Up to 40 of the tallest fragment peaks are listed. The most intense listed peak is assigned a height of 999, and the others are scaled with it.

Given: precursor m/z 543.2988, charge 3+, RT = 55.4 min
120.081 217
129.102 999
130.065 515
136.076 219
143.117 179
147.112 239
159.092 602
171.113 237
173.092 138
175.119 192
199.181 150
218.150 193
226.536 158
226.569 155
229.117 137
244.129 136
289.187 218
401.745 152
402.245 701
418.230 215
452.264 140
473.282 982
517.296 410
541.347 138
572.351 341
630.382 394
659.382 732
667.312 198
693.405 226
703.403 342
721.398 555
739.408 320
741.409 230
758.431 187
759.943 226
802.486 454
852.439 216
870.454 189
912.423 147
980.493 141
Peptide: EAIRPTAMQIVEAAK
ID confidence: very high
Mods: none | Chemical formula: C70H122N20O22S | Precursor mass error: -1.1 ppm | Matched intensity: 39% | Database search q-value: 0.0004 | Source protein: Cell shape-determining protein MreB (mreB, H9U9P1) | Organism: Fervidobacterium pennivorans | Observed mass: 1626.875 Da
Ion assignments: 129.10 [y1-H2O], 147.11 [y1], 173.09 [a2], 218.15 [y2], 289.19 [y3], 418.23 [y4], 452.26 [b4-H2O], 517.30 [y5], 630.38 [y6], 721.40 [b7-H2O], 739.41 [b7], 741.41 [y7-NH3], 758.43 [y7], 852.44 [b8-H2O], 870.45 [b8], 980.49 [b9-H2O]
Further peaks fit a co-eluting peptide: KIPEGC[+57.0215]TWSVAGIGR (3+), giving 175.12 [y1], 402.25 [y4], 473.28 [y5], 572.35 [y6], 659.38 [y7]

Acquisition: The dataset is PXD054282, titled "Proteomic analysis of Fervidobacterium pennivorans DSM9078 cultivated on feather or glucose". The sample was taken from Fervidobacterium pennivorans DSM 9078. The digesting enzyme was trypsin. Instrument of acquisition: Orbitrap Exploris 480.